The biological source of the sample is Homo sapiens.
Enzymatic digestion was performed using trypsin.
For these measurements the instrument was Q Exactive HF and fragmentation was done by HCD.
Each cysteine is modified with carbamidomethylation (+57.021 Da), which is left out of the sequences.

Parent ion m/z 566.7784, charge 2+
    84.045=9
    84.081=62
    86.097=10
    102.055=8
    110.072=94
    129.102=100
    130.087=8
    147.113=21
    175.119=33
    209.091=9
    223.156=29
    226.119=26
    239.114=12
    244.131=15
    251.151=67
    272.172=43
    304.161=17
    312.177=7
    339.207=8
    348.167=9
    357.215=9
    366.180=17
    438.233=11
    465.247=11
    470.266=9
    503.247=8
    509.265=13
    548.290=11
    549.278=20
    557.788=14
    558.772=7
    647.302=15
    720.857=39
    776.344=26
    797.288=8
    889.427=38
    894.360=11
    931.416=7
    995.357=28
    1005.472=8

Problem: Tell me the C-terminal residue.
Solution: Lysine (K).

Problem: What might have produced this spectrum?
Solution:
1) DKLENEQEK	very high, 99%

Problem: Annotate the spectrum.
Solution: 84.045 -> imm(E-H2O), 84.081 -> imm(K-NH3), 86.097 -> imm(L/I), 102.055 -> imm(E), 129.102 -> y(1)-H2O, 130.087 -> y(1)-NH3, 147.113 -> y(1), 226.119 -> b(2)-H2O, 244.131 -> b(2), 339.207 -> b(3)-H2O, 357.215 -> b(3), 509.265 -> y(8)²⁺, 647.302 -> y(5), 776.344 -> y(6), 889.427 -> y(7)